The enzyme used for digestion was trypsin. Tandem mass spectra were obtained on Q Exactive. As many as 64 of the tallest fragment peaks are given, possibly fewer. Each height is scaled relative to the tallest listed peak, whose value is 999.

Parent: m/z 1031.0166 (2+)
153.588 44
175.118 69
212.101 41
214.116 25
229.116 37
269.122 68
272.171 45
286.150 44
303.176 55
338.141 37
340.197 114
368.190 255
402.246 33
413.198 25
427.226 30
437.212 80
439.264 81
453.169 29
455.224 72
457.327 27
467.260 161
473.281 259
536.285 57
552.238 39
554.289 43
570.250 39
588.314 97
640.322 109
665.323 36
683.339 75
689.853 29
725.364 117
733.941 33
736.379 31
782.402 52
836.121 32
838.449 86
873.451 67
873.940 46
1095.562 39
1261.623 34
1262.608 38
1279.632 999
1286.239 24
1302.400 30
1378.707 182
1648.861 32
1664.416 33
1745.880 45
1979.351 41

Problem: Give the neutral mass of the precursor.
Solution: 2060.019 Da, which is the difference m/z − 1.00728 multiplied by 2.

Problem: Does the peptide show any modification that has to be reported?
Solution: The answer is no.

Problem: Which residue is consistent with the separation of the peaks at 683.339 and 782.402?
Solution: The observed gap, 99.063, agrees with the residue mass of valine (V), 99.068.

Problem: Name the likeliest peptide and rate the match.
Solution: IDSPGGGVVPSQEIHDAVQR
Confidence: 0.99
Close rivals: nothing close

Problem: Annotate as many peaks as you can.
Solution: 175.118 y1 | 303.176 y2 | 402.246 y3 | 473.281 y4 | 588.314 y5 | 725.364 y6 | 838.449 y7 | 1095.562 y9 | 1279.632 y11 | 640.322 y11^2+ | 1378.707 y12 | 689.853 y12^2+ | 1648.861 y16 | 1745.880 y17 | 873.451 y17^2+ | 229.116 b2 | 413.198 b4 | 683.339 b8 | 782.402 b9 | 286.150 y2-17 | 1261.623 y11-18 | 1262.608 y11-17 | 665.323 b8-18 | 212.101 int PGG | 214.116 int GGV | 269.122 int PGGG | 368.190 int PGGGV | 437.212 int IHDA | 467.260 int PGGGVV